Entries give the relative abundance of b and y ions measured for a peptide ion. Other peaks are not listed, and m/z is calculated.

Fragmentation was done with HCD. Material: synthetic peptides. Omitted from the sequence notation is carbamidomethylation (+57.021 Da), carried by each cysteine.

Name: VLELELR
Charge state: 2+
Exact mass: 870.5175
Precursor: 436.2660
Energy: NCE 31
ProductMz,Int.,ion
175.119,0.08,y1
213.160,0.20,b2
288.203,0.18,y2
342.202,0.03,b3
386.732,0.01,y6^2
417.246,0.08,y3
530.330,0.31,y4
659.372,1.00,y5
772.456,0.29,y6

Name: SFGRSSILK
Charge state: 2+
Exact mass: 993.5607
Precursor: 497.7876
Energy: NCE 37
ProductMz,Int.,ion
147.113,0.62,y1
235.108,0.07,b2
260.197,0.23,y2
311.651,0.01,b6^2
448.230,0.10,b4
454.272,0.03,y8^2
535.262,0.05,b5
622.294,0.61,b6
735.378,1.00,b7
760.468,0.16,y7
848.462,0.32,b8
907.536,0.01,y8

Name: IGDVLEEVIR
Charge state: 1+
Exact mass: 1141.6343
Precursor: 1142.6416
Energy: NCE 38
ProductMz,Int.,ion
171.113,0.08,b2
175.119,0.91,y1
286.140,0.96,b3
288.203,0.17,y2
385.208,0.59,b4
387.271,0.33,y3
498.292,0.12,b5
516.314,0.44,y4
627.335,0.17,b6
756.377,0.10,b7
857.509,1.00,y7
972.536,0.12,y8

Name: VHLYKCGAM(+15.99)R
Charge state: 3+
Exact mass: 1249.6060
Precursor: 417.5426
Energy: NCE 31
ProductMz,Int.,ion
175.119,0.13,y1
237.135,1.00,b2
305.625,0.13,y5^2
322.154,0.07,y2
350.219,0.45,b3
369.673,0.35,y6^2
393.191,0.09,y3
401.207,0.02,b6^2
450.213,0.49,y4
451.205,0.37,y7^2
507.747,0.31,y8^2
513.282,0.05,b4
576.276,0.10,y9^2
610.244,0.57,y5
738.339,0.23,y6
901.402,0.08,y7
1014.486,0.01,y8

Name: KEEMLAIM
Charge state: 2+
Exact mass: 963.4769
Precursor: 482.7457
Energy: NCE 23
ProductMz,Int.,ion
150.058,0.63,y1
258.145,0.01,b2
263.142,0.28,y2
316.160,0.02,b5^2
334.180,0.02,y3
351.678,0.06,b6^2
387.187,0.02,b3
408.220,0.02,b7^2
518.228,0.03,b4
631.312,0.13,b5
702.349,1.00,b6
815.433,0.78,b7

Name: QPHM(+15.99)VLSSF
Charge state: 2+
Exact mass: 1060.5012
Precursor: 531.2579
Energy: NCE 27
ProductMz,Int.,ion
166.086,1.00,y1
253.118,0.84,y2
305.144,0.06,b5^2
340.150,0.17,y3
361.686,0.08,b6^2
405.202,0.04,b7^2
448.718,0.02,b8^2
453.234,0.02,y4
510.213,0.02,b4
609.281,0.12,b5
722.365,0.27,b6
809.397,0.21,b7
896.429,0.18,b8

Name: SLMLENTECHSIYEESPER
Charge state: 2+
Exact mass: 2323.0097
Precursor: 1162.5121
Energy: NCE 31
ProductMz,Int.,ion
175.119,0.26,y1
201.123,0.56,b2
332.164,0.75,b3
401.214,0.48,y3
488.246,0.68,y4
617.289,0.39,y5
746.332,0.48,y6
875.870,0.31,y14^2
909.395,0.89,y7
940.392,0.35,y15^2
996.934,0.47,y16^2
1022.479,0.34,y8
1062.454,0.62,y17^2
1109.511,1.00,y9
1246.570,0.67,y10
1406.600,0.57,y11
1415.629,0.21,b12
1535.643,0.40,y12
1578.693,0.19,b13
1636.691,0.22,y13
1750.734,0.46,y14

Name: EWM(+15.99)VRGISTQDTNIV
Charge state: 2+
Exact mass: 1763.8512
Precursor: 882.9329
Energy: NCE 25
ProductMz,Int.,ion
231.170,0.11,y2
316.129,0.04,b2
345.213,0.03,y3
463.165,0.04,b3
660.306,0.11,b11^2
689.346,0.03,y6
710.830,0.26,b12^2
718.334,0.13,b5
767.851,0.53,b13^2
790.394,0.06,y7
824.393,1.00,b14^2
877.426,0.06,y8
888.440,0.44,b7
975.472,0.14,b8
1076.519,0.14,b9
1203.633,0.05,y11
1204.578,0.15,b10
1302.701,0.05,y12
1319.605,0.09,b11
1420.653,0.07,b12
1534.695,0.09,b13

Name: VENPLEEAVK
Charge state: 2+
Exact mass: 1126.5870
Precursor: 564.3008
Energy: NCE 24
ProductMz,Int.,ion
147.113,0.07,y1
229.118,0.78,b2
246.181,0.02,y2
317.218,0.02,y3
343.161,0.38,b3
393.224,0.11,y7^2
440.214,0.01,b4
446.261,0.06,y4
450.245,0.50,y8^2
514.767,0.05,y9^2
553.298,0.02,b5
575.304,0.08,y5
682.341,0.01,b6
688.388,0.05,y6
785.440,0.95,y7
882.420,0.03,b8
899.483,1.00,y8
981.489,0.02,b9
1028.526,0.13,y9

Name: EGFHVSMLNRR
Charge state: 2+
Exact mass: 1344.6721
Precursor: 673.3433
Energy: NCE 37
ProductMz,Int.,ion
175.119,1.00,y1
187.071,0.06,b2
331.220,0.08,y2
445.263,0.05,y3
471.199,0.50,b4
506.777,0.24,y8^2
570.267,0.15,b5
580.311,0.06,y9^2
586.287,0.05,b10^2
608.822,0.27,y10^2
657.299,0.08,b6
776.420,0.23,y6
788.340,0.05,b7
875.488,0.11,y7
901.424,0.05,b8
1171.568,0.06,b10